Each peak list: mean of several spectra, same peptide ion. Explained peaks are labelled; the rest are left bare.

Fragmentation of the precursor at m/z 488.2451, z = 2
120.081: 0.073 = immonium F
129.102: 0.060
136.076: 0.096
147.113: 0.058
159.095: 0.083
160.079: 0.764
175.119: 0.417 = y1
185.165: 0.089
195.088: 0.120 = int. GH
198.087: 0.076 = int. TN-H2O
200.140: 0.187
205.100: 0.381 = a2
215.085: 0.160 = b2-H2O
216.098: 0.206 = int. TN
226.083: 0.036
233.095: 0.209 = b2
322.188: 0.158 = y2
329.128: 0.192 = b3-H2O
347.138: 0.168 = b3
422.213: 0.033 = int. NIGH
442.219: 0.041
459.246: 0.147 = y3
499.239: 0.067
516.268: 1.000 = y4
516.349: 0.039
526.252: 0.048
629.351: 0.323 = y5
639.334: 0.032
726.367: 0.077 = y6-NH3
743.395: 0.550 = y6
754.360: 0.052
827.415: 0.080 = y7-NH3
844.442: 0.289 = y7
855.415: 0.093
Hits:
1. MTNIGHFR, confident
Modified residues: none | Calculated monoisotopic mass: 974.4756 Da | Bond coverage: 7 of 7

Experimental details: Species: Escherichia coli. The data were collected using HCD fragmentation.